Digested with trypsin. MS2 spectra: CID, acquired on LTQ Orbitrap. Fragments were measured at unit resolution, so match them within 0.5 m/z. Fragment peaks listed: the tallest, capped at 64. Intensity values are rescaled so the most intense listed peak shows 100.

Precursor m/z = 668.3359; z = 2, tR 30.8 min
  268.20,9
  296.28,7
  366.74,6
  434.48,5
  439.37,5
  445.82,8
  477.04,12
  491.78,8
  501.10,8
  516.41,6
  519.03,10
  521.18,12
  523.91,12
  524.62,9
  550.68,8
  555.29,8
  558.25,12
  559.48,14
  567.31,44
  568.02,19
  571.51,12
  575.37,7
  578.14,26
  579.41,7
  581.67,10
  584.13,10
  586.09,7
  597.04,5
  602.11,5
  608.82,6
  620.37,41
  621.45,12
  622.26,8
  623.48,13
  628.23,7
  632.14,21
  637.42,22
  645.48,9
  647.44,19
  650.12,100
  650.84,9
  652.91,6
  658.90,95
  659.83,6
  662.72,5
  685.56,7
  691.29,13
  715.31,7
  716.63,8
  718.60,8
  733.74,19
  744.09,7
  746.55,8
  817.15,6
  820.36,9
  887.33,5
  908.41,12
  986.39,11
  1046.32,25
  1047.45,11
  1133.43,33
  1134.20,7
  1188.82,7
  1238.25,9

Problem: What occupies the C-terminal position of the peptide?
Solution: K, that is, lysine.

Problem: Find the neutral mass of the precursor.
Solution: 1334.657 Da, calculated as (m/z − 1.00728) × 2.

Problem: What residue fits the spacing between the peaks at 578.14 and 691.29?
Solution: The two peaks differ by 113.15; this matches leucine or isoleucine (L/I), residue mass 113.08.

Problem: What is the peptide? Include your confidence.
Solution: TTSPEELGSSSIK, near certain

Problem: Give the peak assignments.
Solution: p-H2O++ (658.90), y11++ (567.31), y11 (1133.43), y6 (578.14), y10 (1046.32), y7 (691.29), y5 (521.18), y10++ (523.91), y10 iso1 (1047.45), y8 (820.36), y12-H2O++ (608.82)

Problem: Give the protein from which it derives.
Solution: Dockerin domain-containing protein (CPZ25_008885, A0A4P9C7K0), residues 597 to 609.